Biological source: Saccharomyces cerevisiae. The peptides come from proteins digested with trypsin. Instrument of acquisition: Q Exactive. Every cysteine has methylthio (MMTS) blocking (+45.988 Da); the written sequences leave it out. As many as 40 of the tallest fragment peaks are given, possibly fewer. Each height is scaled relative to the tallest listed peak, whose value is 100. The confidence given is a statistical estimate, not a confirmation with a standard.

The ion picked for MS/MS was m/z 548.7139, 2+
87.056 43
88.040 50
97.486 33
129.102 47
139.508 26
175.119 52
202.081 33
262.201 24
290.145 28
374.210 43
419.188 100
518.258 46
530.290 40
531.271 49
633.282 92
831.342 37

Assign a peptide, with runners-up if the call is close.
NSDM[+15.9949]DVEDR
Reliability: 99%
Not ruled out: none

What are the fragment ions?
m/z 87.056: a(1)
m/z 88.040: immonium D
m/z 175.119: y(1)
m/z 202.081: b(2)
m/z 290.145: y(2)
m/z 419.188: y(3)
m/z 518.258: y(4)
m/z 633.282: y(5)
m/z 831.342: y(7)-CH4SO

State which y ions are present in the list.
y1, y2, y3, y4 and y5.

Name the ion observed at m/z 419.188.
The m/z 419.188 peak is y(3), meaning the last 3 residues (EDR), charge 1+.